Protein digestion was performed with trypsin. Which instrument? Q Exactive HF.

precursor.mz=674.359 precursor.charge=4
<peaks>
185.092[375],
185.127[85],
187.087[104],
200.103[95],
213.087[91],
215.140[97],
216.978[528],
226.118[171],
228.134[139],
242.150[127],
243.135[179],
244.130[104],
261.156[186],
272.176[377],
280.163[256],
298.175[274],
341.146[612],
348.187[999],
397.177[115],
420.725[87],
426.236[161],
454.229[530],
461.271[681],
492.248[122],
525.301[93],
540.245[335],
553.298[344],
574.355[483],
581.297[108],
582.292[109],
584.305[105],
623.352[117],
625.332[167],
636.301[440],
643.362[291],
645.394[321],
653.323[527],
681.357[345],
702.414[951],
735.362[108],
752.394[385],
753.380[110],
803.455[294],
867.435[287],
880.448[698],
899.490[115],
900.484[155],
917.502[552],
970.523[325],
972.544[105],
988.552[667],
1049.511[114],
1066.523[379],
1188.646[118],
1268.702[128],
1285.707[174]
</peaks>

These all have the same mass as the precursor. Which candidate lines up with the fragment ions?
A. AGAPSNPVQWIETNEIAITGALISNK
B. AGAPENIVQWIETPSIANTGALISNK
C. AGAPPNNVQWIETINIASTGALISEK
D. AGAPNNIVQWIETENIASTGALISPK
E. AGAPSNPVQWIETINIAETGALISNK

The answer is B, AGAPENIVQWIETPSIANTGALISNK.

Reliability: 99%
Annotation: PS internal at 185.092 | IA internal at 185.127 | b(3) at 200.103 | IE-CO internal at 215.140 | GAP internal at 226.118 | NI internal at 228.134 | GAL internal at 242.150 | IE internal at 243.135 | y(2)-NH3 at 244.130 | y(2) at 261.156 | PSI-H2O internal at 280.163 | PSI internal at 298.175 | PEN internal at 341.146 | y(3) at 348.187 | PENI internal at 454.229 | y(4) at 461.271 | b(6) at 540.245 | PENIV internal at 553.298 | y(5) at 574.355 | PSIANT internal at 584.305 | a(7) at 625.332 | b(7)-NH3 at 636.301 | y(13)++ at 643.362 | y(6) at 645.394 | b(7) at 653.323 | PENIVQ internal at 681.357 | y(7) at 702.414 | b(8)-NH3 at 735.362 | b(8) at 752.394 | y(8) at 803.455 | b(9) at 880.448 | y(9)-H2O at 899.490 | y(9)-NH3 at 900.484 | y(9) at 917.502 | y(10)-H2O at 970.523 | y(10) at 988.552 | b(10)-NH3 at 1049.511 | b(10) at 1066.523 | y(12) at 1188.646 | y(13)-NH3 at 1268.702 | y(13) at 1285.707